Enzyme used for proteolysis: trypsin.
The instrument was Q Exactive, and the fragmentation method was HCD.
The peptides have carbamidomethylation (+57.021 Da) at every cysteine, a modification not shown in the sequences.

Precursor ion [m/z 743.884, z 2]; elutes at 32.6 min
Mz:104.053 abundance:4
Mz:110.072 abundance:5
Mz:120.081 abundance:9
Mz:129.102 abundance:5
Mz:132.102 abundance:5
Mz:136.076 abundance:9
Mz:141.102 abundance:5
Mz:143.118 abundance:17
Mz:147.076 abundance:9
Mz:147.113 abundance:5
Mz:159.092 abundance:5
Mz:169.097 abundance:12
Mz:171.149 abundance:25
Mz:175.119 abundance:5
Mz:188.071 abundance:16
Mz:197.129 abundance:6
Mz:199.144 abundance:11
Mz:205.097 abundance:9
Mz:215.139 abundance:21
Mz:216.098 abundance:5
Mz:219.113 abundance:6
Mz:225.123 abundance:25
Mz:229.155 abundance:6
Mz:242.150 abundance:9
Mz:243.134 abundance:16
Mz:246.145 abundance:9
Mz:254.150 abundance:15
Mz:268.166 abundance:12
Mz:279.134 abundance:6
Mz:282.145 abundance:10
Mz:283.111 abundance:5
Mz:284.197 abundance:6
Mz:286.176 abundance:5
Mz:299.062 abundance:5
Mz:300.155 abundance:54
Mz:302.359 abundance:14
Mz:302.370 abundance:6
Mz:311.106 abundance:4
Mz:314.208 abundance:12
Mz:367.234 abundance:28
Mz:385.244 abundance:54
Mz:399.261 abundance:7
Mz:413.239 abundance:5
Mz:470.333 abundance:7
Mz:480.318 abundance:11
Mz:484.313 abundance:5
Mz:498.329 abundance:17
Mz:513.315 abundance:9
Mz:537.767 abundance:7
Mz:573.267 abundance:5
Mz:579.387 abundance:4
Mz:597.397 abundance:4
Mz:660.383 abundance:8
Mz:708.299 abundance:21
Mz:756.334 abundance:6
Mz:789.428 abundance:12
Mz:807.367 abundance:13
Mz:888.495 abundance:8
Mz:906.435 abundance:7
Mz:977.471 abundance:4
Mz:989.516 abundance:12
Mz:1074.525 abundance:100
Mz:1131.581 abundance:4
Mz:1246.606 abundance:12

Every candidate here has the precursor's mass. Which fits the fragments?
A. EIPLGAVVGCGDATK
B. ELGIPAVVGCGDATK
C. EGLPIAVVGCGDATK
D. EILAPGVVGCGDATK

Candidate B: ELGIPAVVGCGDATK. The b and y ion matches total 6 for A, 10 for B, 6 for C and 5 for D.

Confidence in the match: 0.99
Labelled peaks: 129.102 y1-H2O | 147.113 y1 | 215.139 a2 | 225.123 b2-H2O | 243.134 b2 | 268.166 internal-GIP | 282.145 b3-H2O | 284.197 internal-LGI | 300.155 b3 | 367.234 internal-PAVV | 385.244 a4 | 413.239 b4 | 537.767 y11²⁺ | 708.299 y7 | 807.367 y8 | 906.435 y9 | 977.471 y10 | 1074.525 y11